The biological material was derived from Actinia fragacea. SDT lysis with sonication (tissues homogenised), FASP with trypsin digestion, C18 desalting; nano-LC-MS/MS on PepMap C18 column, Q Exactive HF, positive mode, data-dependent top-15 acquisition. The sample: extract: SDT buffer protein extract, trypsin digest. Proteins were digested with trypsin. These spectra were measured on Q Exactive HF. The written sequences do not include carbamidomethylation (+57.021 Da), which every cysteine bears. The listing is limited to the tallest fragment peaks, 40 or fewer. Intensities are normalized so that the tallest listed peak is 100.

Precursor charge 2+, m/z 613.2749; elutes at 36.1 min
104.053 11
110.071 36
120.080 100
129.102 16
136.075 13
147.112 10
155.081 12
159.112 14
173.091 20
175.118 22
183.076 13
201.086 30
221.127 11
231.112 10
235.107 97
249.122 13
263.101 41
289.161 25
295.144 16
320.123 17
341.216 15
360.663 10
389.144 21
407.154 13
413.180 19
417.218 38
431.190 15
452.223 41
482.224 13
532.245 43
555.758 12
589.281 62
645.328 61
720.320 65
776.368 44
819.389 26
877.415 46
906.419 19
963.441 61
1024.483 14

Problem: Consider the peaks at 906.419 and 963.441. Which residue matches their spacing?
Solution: Peak-to-peak difference 57.022; matches glycine (G), residue mass 57.021.

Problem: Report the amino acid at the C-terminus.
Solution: Arginine, symbol R.

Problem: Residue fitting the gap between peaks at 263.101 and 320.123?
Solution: Here the gap is 57.022, a match for glycine (G) with its residue mass of 57.021.

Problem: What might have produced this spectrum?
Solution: DFGSVMHYGGR, probability 0.99

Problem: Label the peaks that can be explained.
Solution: 175.118 = y(1) | 289.161 = y(3) | 452.223 = y(4) | 589.281 = y(5) | 295.144 = y(5) 2+ | 720.320 = y(6) | 360.663 = y(6) 2+ | 819.389 = y(7) | 906.419 = y(8) | 963.441 = y(9) | 482.224 = y(9) 2+ | 555.758 = y(10) 2+ | 263.101 = b(2) | 320.123 = b(3) | 407.154 = b(4) | 389.144 = b(4)-H2O | 235.107 = a(2) | 104.053 = imm. M | 110.071 = imm. H | 120.080 = imm. F | 136.075 = imm. Y